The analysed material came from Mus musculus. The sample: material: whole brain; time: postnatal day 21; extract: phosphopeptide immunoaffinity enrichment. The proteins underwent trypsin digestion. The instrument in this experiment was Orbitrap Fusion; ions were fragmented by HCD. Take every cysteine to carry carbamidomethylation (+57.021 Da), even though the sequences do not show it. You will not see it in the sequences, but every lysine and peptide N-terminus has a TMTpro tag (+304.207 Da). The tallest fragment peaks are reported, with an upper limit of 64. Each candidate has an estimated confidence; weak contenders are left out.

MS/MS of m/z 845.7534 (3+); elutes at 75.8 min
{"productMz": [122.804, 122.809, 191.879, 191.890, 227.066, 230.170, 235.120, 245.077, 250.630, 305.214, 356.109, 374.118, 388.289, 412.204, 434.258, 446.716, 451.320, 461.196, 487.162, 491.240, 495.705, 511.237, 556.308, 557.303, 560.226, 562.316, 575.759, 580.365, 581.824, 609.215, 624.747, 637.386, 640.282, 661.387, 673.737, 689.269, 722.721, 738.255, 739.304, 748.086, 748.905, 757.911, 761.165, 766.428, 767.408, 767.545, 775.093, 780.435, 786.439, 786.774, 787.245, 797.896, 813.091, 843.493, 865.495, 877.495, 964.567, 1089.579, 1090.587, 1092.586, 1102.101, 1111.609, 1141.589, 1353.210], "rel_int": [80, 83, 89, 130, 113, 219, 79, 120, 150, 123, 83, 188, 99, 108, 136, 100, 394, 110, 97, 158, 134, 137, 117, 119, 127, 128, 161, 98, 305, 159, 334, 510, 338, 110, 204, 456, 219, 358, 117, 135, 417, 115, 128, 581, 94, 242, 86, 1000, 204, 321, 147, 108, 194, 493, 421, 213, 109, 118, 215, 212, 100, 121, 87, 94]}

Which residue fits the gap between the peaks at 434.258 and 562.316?
Peak-to-peak difference 128.058; matches glutamine (Q), residue mass 128.059.

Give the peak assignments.
m/z 451.320: y1 +K
m/z 580.365: y2 +E
m/z 581.824: y7++
m/z 797.896: y11++
m/z 434.258: b1 +E
m/z 562.316: b2 +Q
m/z 661.387: b3 +V
m/z 748.905: y11-H3PO4++
m/z 843.493: b5-H3PO4
m/z 813.091: parent-H3PO4+++
m/z 305.214: tag ion

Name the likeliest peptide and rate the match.
EQVLS(ph)PPAS(ph)PERAEEK, 99%

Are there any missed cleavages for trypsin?
The missed-cleavage count is 1, with no cut after R12.

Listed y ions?
y1, y2, y7 and y11.